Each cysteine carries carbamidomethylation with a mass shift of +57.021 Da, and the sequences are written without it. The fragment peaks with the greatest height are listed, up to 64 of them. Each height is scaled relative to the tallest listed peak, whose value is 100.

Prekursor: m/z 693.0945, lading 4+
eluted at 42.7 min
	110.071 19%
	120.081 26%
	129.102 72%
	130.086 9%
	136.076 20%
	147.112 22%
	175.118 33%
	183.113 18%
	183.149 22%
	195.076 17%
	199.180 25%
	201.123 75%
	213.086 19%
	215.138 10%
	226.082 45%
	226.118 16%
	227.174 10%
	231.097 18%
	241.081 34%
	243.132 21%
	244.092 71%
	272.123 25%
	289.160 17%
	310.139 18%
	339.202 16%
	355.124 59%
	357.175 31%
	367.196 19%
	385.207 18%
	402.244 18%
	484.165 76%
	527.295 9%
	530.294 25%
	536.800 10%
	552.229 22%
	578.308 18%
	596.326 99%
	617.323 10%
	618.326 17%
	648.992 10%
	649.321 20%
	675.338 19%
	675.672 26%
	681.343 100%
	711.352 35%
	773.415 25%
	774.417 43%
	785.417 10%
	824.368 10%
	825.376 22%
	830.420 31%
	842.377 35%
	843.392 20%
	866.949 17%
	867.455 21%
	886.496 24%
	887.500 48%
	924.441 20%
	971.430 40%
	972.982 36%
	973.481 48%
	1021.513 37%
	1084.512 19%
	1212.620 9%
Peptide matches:
1. EENEILPPDHLNGVKLEMDGHLNR - strong, 90%
Mods: none
Formula: C118H189N35O40S
Calculated monoisotopic mass: 2768.3552 Da
Explained intensity: 47%
Cleavages seen: 11 of 23
From protein: 45 kDa calcium-binding protein (SDF4, Q9BRK5)
Protein positions: 52-75
Taxon: Homo sapiens
Neutral mass: 2768.349 Da
Order not fixed by the main ion series: E1-L6, P8-D9, H10-V14, E17-M18, G20-H21
Assigned peaks:
	110.071 19% immonium H
	120.081 26% ?
	129.102 72% ?
	130.086 9% ?
	136.076 20% ?
	147.112 22% ?
	175.118 33% y1
	183.113 18% ?
	183.149 22% ?
	195.076 17% ?
	199.180 25% ?
	201.123 75% ?
	213.086 19% ?
	215.138 10% ?
	226.082 45% ?
	226.118 16% ?
	227.174 10% ?
	231.097 18% a2
	241.081 34% b2-H2O
	243.132 21% ?
	244.092 71% ?
	272.123 25% ?
	289.160 17% y2
	310.139 18% int(PPD)
	339.202 16% ?
	355.124 59% b3-H2O
	357.175 31% int(NEI)
	367.196 19% ?
	385.207 18% ?
	402.244 18% y3
	484.165 76% b4-H2O
	527.295 9% ?
	530.294 25% ?
	536.800 10% ?
	552.229 22% ?
	578.308 18% y15³⁺
	596.326 99% y5
	617.323 10% ?
	618.326 17% ?
	648.992 10% y17³⁺
	649.321 20% y17³⁺ M+1
	675.338 19% ?
	675.672 26% ?
	681.343 100% y18³⁺
	711.352 35% y6
	773.415 25% ?
	774.417 43% ?
	785.417 10% ?
	824.368 10% y7-H2O
	825.376 22% y7-NH3
	830.420 31% ?
	842.377 35% ?
	843.392 20% ?
	866.949 17% y15²⁺
	867.455 21% y15²⁺ M+1
	886.496 24% ?
	887.500 48% ?
	924.441 20% ?
	971.430 40% y8
	972.982 36% y17²⁺
	973.481 48% y17²⁺ M+1
	1021.513 37% y18²⁺
	1084.512 19% y9
	1212.620 9% y10

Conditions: organism=Homo sapiens. Proteins were digested with trypsin. Fragmented using HCD.